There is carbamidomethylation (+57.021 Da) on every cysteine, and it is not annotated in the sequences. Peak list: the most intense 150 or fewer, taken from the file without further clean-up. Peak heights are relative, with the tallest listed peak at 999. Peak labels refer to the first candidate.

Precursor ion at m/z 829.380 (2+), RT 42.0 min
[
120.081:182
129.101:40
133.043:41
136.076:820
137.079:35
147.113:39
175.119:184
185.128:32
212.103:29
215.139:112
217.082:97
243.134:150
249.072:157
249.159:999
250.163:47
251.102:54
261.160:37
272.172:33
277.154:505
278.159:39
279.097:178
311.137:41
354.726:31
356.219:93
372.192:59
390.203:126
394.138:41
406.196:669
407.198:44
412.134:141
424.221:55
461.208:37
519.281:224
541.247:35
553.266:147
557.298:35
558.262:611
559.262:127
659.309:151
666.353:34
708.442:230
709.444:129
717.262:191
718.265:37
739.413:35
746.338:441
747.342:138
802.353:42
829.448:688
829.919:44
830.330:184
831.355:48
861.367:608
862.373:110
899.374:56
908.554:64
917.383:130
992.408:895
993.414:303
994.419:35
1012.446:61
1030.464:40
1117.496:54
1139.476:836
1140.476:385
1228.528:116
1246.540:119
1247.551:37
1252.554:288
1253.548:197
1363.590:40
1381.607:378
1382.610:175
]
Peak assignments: imm(F) 120.081; imm(Y) 136.076; imm(Y) 13C 137.079; y1 175.119; internal PGG 212.103; internal IE-CO 215.139; internal IE 243.134; a2 249.159; a2 13C 250.163; internal LF 261.160; b2 277.154; b2 13C 278.159; internal IEL 356.219; internal ELF-H2O 372.192; internal ELF 390.203; b3 406.196; b3 13C 407.198; y5 461.208; b4 519.281; y6 558.262; y6 13C 559.262; y7 659.309; b5 666.353; y8 746.338; y8 13C 747.342; y9 861.367; y9 13C 862.373; y10 992.408; y10 13C 993.414; y10 13C2 994.419; y11 1139.476; y11 13C 1140.476; y12 1252.554; y12 13C 1253.548; y13-H2O 1363.590; y13 1381.607; y13 13C 1382.610
Top candidate: YIELFMDSTPGGGDR, very high, 99%
Modified residues: none
Molecular formula: C72H108N18O25S
Monoisotopic mass: 1656.7454 Da
Share of listed intensity explained: 74%
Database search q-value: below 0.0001
Source protein: RRM domain-containing protein (NEZAVI_LOCUS13566, A0A9P0HPG4)
Position in protein: 414-428
Residues the ladder does not order: Y1-I2, G11-D14

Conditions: Sample species: Nezara viridula. Salivary glands from four mature females dissected, crushed and sonicated in extraction buffer; reduced, alkylated, cleaned up with a 2D Clean-Up Kit, digested in solution with trypsin; LC-MS/MS on Q Exactive Plus, positive ion mode. The sample: material: salivary glands; sex and stage: mature female; extract: soluble protein extract, trypsin digest. Protein cleavage by trypsin. Data were collected on Q Exactive Plus.